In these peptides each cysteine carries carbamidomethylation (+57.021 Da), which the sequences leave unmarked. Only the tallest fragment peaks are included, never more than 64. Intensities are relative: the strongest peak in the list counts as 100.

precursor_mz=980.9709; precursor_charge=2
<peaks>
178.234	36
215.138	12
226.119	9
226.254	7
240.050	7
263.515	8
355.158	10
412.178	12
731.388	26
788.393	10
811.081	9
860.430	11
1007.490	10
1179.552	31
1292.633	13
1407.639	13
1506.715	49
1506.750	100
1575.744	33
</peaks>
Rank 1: ITGNPADLGDFEPSCLVR 90%
Modifications: only the fixed ones
Chemical formula: C84H133N23O29S
Explained intensity: 37%
Bond coverage: 8 of 17
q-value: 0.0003
Stretches of unproven order: I1-T2, G3-N4, P5-A6, G9-D10, P13-R18
Explained peaks: b2 (215.138), y6 (731.388), y7 (860.430), y8 (1007.490), y10 (1179.552), y11 (1292.633), y12 (1407.639), y14 (1575.744)

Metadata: Species in the dataset: Spodoptera frugiperda and Trichoplusia ni. Recorded for this sample: strain: High Five; material: cells; extract: tryptic peptides, high pH reversed-phase prefractionated; method: MaxQuant Andromeda peak list, HCD FTMS. Proteolysis was carried out with trypsin. Charge deconvolution was applied to those fragments whose charge was readable.